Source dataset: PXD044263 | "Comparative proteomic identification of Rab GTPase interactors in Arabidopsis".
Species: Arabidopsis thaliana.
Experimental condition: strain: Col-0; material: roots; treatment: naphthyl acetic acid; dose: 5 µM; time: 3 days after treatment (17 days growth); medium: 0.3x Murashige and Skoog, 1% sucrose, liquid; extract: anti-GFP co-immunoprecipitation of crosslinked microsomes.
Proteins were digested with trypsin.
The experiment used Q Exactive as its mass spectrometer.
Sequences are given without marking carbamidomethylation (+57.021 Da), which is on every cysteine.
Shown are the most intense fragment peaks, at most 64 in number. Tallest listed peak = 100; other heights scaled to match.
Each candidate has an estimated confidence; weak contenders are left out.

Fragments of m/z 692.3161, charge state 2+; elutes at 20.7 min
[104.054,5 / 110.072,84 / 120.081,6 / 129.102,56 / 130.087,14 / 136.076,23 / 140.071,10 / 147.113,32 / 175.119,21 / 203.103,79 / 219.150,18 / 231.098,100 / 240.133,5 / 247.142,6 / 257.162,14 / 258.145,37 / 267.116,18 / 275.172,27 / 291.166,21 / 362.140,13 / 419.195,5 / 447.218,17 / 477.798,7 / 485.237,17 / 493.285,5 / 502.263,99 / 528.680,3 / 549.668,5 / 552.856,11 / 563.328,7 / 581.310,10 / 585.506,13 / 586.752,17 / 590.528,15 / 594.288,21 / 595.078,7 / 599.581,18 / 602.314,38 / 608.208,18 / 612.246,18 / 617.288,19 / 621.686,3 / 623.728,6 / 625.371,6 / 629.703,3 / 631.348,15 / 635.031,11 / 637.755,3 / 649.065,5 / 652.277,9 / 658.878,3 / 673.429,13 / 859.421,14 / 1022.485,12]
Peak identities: 147.113 -> y1, 291.166 -> y3, 502.263 -> y5, 617.288 -> y6, 859.421 -> y8, 1022.485 -> y9, 231.098 -> b2, 362.140 -> b3, 129.102 -> y1-H2O, 130.087 -> y1-NH3, 485.237 -> y5-NH3, 203.103 -> a2, 104.054 -> imm M, 136.076 -> imm Y
Peptide call: TEMYNKDPNGSK (confidence 99%)
PTMs: none; Theoretical neutral mass: 1382.6136 Da; Mass error: +2.9 ppm; Share of listed intensity explained: 48%; Bonds covered: 7 of 11